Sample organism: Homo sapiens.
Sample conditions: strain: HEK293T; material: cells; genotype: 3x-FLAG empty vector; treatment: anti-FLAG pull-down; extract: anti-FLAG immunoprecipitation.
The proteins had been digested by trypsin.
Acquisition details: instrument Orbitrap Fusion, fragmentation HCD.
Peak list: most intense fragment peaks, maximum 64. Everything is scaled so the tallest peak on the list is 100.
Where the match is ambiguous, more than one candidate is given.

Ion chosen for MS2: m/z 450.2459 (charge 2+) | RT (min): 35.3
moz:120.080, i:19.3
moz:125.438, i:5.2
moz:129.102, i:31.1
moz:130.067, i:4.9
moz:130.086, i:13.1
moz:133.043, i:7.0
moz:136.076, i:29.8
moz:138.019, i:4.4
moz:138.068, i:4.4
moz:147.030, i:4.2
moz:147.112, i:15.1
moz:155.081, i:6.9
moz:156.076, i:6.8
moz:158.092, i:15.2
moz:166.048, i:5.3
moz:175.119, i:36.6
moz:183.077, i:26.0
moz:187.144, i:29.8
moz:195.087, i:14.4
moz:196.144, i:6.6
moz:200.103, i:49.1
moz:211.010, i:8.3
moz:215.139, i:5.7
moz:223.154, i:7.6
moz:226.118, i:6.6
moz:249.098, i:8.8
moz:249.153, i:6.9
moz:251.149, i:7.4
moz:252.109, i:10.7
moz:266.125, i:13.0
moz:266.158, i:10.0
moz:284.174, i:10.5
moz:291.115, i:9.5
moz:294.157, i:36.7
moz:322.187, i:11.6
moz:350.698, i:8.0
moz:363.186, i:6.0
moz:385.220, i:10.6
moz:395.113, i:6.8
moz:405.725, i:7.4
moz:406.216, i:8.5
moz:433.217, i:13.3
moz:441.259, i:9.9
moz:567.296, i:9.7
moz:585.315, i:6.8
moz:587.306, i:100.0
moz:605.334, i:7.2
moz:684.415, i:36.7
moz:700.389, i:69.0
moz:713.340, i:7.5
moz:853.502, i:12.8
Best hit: AQIHQFR (fairly high, 85%); alternatively other (very low, 15%)
Molecular formula: C40H62N14O10
Monoisotopic mass: 898.4773 Da
Error: -0.1 ppm
Backbone bonds with an ion: 4 of 6
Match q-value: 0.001
Taxon: Homo sapiens
Precursor neutral mass: 898.477 Da
Fragment assignments:
- immonium F, 120.080
- y1-NH3, 158.092
- y1, 175.119
- b2-NH3, 183.077
- b2, 200.103
- internal IH-CO, 223.154
- internal IH, 251.149
- internal HQ, 266.125
- y4^2+, 294.157
- y2, 322.187
- y5^2+, 350.698
- b6^2+, 363.186
- y6-NH3^2+, 406.216
- b4-NH3, 433.217
- y4, 587.306
- y5, 700.389